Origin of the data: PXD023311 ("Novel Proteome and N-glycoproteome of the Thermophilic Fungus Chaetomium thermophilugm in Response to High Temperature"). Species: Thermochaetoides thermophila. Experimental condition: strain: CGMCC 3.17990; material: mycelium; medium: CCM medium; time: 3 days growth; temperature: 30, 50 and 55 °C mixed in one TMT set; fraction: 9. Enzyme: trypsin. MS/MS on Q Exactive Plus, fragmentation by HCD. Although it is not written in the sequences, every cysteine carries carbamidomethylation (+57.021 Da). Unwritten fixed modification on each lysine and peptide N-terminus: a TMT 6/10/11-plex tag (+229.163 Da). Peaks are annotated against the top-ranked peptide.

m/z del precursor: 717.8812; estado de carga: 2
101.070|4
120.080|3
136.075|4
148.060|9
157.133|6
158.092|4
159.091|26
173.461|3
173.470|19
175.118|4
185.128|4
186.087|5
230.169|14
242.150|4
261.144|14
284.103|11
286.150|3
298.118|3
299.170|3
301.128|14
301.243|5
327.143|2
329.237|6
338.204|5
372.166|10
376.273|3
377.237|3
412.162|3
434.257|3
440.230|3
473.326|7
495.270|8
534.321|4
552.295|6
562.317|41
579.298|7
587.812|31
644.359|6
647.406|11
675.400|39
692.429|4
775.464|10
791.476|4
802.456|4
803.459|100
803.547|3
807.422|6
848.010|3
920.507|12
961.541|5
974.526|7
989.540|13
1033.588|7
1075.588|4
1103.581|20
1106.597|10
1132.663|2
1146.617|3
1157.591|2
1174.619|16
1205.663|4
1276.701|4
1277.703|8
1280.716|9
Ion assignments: immonium Q (101.070) | immonium F (120.080) | y1+ (148.060) | int AL-CO (157.133) | int GQ-CO (158.092) | immonium W (159.091) | int AL (185.128) | int GQ (186.087) | whole tag (230.169) | int QI (242.150) | y2+ (261.144) | int GQI (299.170) | int WN (301.128) | int WNA (372.166) | b1+ (377.237) | b2+ (434.257) | a3+ (534.321) | b3+ (562.317) | a4+ (647.406) | b4+ (675.400) | a5+ (775.464) | b5+ (803.459) | a6+ (961.541) | b6+ (989.540) | a7+ (1075.588) | b7+ (1103.581) | a8+ (1146.617) | b8-NH3+ (1157.591) | b8+ (1174.619)
Suggested sequence: FGQIQWNALE, firm, 99%
Formula: C64[13C]4H100N15[15N]O18
Monoisotopic mass: 1433.7506 Da
Mass error: -1.9 ppm
Backbone bonds with an ion: 9 of 9
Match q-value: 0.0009
Order not shown by the fragments: none
Probable co-eluting peptide: VWEYLLVQR [z=2] - y1+ (175.118) | b3+ (644.359) | y6+ (791.476) | b4+ (807.422) | b5+ (920.507) | b6+ (1033.588) | y8+ (1106.597) | b7+ (1132.663)